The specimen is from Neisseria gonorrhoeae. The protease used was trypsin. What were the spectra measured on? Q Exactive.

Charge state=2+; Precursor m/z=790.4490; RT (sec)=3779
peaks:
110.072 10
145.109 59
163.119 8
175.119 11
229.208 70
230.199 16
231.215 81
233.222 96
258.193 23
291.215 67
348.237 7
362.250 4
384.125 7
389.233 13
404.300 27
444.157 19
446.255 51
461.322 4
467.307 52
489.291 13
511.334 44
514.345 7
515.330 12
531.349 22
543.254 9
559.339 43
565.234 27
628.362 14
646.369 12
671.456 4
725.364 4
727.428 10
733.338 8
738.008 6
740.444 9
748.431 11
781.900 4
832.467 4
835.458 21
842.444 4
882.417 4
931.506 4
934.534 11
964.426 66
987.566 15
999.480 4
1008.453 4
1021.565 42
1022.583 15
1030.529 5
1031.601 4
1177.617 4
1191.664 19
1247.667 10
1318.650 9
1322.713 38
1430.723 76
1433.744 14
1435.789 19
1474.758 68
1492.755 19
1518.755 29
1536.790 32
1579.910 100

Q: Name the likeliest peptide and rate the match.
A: (+144.10)-LMGISVSSEQIK(+144.10)
Reliability: 99%

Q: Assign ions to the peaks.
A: {"whole tag": 145.109, "a_1": 230.199, "b_1": 258.193, "y_1": 291.215, "b_2": 389.233, "y_2": 404.300, "b_3": 446.255, "y_3-18": 514.345, "y_3-17": 515.330, "b_4": 559.339, "b_5-18": 628.362, "b_5": 646.369, "b_6-18": 727.428, "y_5": 748.431, "b_7": 832.467, "y_6": 835.458, "y_7": 934.534, "y_8": 1021.565, "b_9-18": 1030.529, "y_10": 1191.664, "y_11": 1322.713}

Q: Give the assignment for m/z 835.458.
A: m/z 835.458 is identified as y_6, representing the last 6 residues (SSEQIK), charge 1+.

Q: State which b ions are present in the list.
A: b1, b2, b3, b4, b5 and b7.